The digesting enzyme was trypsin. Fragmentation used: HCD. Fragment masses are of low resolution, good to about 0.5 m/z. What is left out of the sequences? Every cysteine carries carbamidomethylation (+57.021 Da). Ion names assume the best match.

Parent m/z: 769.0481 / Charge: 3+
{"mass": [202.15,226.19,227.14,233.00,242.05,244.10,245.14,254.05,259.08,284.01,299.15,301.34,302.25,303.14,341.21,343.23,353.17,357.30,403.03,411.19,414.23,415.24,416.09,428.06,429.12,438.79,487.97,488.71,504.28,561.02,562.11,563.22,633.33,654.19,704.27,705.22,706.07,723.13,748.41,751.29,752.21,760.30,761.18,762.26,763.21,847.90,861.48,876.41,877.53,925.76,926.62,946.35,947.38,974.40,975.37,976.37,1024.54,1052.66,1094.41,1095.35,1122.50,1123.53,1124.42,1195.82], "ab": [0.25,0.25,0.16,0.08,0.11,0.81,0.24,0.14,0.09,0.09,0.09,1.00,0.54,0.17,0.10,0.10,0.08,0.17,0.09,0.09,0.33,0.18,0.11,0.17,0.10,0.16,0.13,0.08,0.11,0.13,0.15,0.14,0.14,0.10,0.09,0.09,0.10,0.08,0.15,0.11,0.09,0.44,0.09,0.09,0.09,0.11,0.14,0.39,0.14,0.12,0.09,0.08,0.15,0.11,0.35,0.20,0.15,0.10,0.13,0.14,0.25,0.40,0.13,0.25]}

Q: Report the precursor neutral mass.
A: A neutral mass of 2304.122 Da follows from (m/z − 1.00728) × 3.

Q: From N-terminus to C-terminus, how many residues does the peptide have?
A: The peptide is 21 residues long.

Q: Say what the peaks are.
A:
504.28  y4
633.33  y5 +E
748.41  y6 +D
861.48  y7 +I
1024.54  y8 +Y
1195.82  y10 +NG
876.41  y15^2+
975.37  y17^2+ +VV
1052.66  y19^2+ +GP
202.15  b2 +NS
259.08  b3 +G
723.13  b14^2+
242.05  b3-NH3
763.21  precursor-H2O^3+

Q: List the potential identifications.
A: NSGPVVDQLAENGYIDETQKK (99%)

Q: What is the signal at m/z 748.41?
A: m/z: 748.41 | Ion: y6 | Description: the last 6 residues (DETQKK), charge 1+

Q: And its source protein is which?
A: Putative uncharacterized protein YvcB (yvcB, O06966), residues 371 to 391.

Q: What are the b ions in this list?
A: b2, b3 and b14.

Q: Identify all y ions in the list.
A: y4, y5, y6, y7, y8, y10, y15, y17 and y19.